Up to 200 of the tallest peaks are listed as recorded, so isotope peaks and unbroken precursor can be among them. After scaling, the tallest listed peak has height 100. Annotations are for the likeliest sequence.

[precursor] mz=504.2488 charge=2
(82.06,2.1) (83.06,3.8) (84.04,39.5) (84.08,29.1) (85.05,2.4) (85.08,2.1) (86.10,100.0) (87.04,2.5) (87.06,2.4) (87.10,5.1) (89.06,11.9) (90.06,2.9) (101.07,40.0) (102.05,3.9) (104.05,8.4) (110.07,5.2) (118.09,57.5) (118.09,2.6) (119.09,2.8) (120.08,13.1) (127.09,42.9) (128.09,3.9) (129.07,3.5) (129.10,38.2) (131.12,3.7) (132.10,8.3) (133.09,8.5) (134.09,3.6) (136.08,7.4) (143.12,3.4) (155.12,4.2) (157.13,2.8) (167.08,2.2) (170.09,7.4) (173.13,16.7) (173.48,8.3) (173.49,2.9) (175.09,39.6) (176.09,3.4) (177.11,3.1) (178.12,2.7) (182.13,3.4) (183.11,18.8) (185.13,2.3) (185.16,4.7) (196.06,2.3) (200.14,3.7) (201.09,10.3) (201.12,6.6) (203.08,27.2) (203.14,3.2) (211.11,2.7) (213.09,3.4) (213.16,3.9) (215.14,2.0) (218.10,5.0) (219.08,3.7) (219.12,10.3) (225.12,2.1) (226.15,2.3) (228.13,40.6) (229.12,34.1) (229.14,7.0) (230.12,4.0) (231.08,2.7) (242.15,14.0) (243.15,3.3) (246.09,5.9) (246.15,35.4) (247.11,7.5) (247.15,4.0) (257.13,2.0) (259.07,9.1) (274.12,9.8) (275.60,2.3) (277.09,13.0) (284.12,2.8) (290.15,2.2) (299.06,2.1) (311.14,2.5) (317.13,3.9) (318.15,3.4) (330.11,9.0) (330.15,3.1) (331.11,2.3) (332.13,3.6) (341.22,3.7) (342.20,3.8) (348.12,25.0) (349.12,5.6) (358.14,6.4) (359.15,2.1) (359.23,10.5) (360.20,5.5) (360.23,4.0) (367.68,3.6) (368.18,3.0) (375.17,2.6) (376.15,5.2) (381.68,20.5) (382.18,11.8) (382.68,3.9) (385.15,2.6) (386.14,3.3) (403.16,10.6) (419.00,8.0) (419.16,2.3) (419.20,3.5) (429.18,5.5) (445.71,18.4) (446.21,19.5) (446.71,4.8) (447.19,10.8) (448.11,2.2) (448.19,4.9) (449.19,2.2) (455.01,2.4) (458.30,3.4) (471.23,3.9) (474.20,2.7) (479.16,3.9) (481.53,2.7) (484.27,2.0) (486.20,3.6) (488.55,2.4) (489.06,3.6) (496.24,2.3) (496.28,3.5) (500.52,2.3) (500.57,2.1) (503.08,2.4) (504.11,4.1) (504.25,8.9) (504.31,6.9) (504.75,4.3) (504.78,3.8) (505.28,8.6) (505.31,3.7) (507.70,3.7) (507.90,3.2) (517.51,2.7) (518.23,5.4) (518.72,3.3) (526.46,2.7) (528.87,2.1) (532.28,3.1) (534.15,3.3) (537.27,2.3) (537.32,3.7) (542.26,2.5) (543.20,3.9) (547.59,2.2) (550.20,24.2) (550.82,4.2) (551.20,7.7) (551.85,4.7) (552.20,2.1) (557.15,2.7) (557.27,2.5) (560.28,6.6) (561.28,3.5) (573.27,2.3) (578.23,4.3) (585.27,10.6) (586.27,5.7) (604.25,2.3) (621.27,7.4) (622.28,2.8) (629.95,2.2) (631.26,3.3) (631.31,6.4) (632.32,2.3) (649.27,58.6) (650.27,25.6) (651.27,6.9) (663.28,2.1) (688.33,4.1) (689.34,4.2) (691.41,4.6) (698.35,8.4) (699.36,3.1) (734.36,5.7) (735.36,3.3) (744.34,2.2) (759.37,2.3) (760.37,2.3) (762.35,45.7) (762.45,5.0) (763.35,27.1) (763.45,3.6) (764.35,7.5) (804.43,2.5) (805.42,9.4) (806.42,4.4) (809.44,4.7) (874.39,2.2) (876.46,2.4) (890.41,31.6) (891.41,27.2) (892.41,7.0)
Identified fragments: {"118.09": "y1", "246.15": "y2", "359.23": "y3", "458.30": "y4", "805.42": "y7", "203.08": "b2", "274.12": "b3", "403.16": "b4", "550.20": "b5", "649.27": "b6", "762.35": "b7", "890.41": "b8", "228.13": "y2-H2O", "229.12": "y2-NH3", "341.22": "y3-H2O", "342.20": "y3-NH3", "385.15": "b4-H2O", "486.20": "b5-CH4SO", "585.27": "b6-CH4SO", "631.26": "b6-H2O", "698.35": "b7-CH4SO", "744.34": "b7-H2O", "175.09": "a2", "375.17": "a4", "621.27": "a6", "734.36": "a7", "504.25": "prec++", "185.16": "internal VL-CO", "201.09": "internal AE", "213.16": "internal VL", "219.12": "internal M[+15.9949]V-CO", "242.15": "internal LQ", "247.11": "internal M[+15.9949]V", "259.07": "internal EM[+15.9949]-H2O", "277.09": "internal EM[+15.9949]", "330.11": "internal AEM[+15.9949]-H2O", "332.13": "internal MAE", "348.12": "internal AEM[+15.9949]", "358.14": "internal EM[+15.9949]V-H2O", "360.20": "internal M[+15.9949]VL", "376.15": "internal EM[+15.9949]V", "447.19": "internal AEM[+15.9949]V", "479.16": "internal MAEM[+15.9949]", "84.04": "immonium E-H2O", "86.10": "immonium L/I", "101.07": "immonium Q", "102.05": "immonium E", "104.05": "immonium M", "85.05": "immonium E-H2O isotope", "87.10": "immonium L/I isotope", "119.09": "y1 isotope", "176.09": "a2 isotope", "229.14": "y2-H2O isotope", "230.12": "y2-NH3 isotope", "243.15": "internal LQ isotope", "247.15": "y2 isotope", "331.11": "internal AEM[+15.9949]-H2O isotope", "349.12": "internal AEM[+15.9949] isotope", "359.15": "internal EM[+15.9949]V-H2O isotope", "360.23": "y3 isotope", "448.19": "internal AEM[+15.9949]V isotope", "504.75": "prec++ isotope", "551.20": "b5 isotope", "552.20": "b5 2nd isotope", "586.27": "b6-CH4SO isotope", "622.28": "a6 isotope", "650.27": "b6 isotope", "699.36": "b7-CH4SO isotope", "735.36": "a7 isotope", "763.35": "b7 isotope", "764.35": "b7 2nd isotope", "806.42": "y7 isotope", "891.41": "b8 isotope", "892.41": "b8 2nd isotope"}
Peptide: AMAEM[+15.9949]VLQV (very strong)
Modifications: oxidation on M5
Molecular formula: C42H74N10O14S2
Precursor mass error: +0.3 ppm
Cleavages seen: 7 of 8
Species: Homo sapiens
Observed mass: 1006.483 Da
Residues whose order the peaks leave open: A1-M2

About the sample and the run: The sample was prepared from Homo sapiens. Conditions of this sample: run type: fraction series; strain: SK-N-MC expressing HLA-A*02:01; material: cells; health: Ewing sarcoma; treatment: interferon gamma; dose: 100 IU/mL; time: 24 h; extract: HLA class I peptides (bb7.2 immunoprecipitation); fraction: 7. These are peptides measured without any protease digest. The fragmentation method was HCD, and the measurements were made on Orbitrap Fusion.